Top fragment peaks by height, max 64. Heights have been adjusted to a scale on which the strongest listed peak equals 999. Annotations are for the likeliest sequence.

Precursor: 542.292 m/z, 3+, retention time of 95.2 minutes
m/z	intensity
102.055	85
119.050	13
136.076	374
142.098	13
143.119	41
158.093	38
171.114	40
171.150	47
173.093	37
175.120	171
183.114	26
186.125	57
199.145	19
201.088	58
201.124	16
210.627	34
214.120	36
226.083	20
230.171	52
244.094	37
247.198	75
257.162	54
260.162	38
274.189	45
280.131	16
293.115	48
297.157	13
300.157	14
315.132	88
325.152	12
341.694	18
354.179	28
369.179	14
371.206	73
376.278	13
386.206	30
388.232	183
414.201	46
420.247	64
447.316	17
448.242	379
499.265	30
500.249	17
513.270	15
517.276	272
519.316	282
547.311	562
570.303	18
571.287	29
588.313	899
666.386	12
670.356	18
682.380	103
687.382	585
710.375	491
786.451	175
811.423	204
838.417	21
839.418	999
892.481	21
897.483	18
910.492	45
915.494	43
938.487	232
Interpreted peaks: 175.120 (y1), 274.189 (y2), 388.232 (y3), 517.276 (y4), 588.313 (y5), 687.382 (y6), 786.451 (y7), 915.494 (y8), 448.242 (b1), 547.311 (b2), 710.375 (b3), 839.418 (b4), 938.487 (b5), 158.093 (y1-NH3), 257.162 (y2-NH3), 371.206 (y3-NH3), 499.265 (y4-H2O), 500.249 (y4-NH3), 570.303 (y5-H2O), 571.287 (y5-NH3), 670.356 (y6-NH3), 897.483 (y8-H2O), 420.247 (a1), 519.316 (a2), 682.380 (a3), 811.423 (a4), 910.492 (a5), 143.119 (int. VA-CO), 171.114 (int. VA), 171.150 (int. VV-CO), 173.093 (int. AE-CO), 186.125 (int. NV-CO), 199.145 (int. VV), 201.088 (int. AE), 214.120 (int. NV), 226.083 (int. EN-H2O), 244.094 (int. EN), 293.115 (int. YE), 300.157 (int. VAE), 315.132 (int. AEN), 414.201 (int. VAEN), 102.055 (imm E), 136.076 (imm Y), 230.171 (intact tag)
Putative peptide: (+229.16)-W(+31.99)VYEVVAENVR - very likely, 90%
Elemental formula: C71[13C]4H114N17[15N]O22
Cleavages seen: 10 of 10
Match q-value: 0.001
Protein's organism: Desulfitobacterium hafniense
Order not fixed by the main ion series: none

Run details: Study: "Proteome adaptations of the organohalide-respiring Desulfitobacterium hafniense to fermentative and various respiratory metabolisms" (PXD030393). The sample derives from Desulfitobacterium hafniense DCB-2. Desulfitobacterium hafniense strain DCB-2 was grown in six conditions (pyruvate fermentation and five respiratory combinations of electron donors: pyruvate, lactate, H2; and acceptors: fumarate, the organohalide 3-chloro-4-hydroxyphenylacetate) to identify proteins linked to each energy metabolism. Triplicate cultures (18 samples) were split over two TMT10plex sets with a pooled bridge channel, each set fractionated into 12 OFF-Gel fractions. The sample: strain: DCB-2; material: cells; extract: OFF-Gel peptide fraction; fraction: 02. Protein digestion was performed with trypsin. MS instrument: Orbitrap Fusion Lumos | fragmentation: HCD.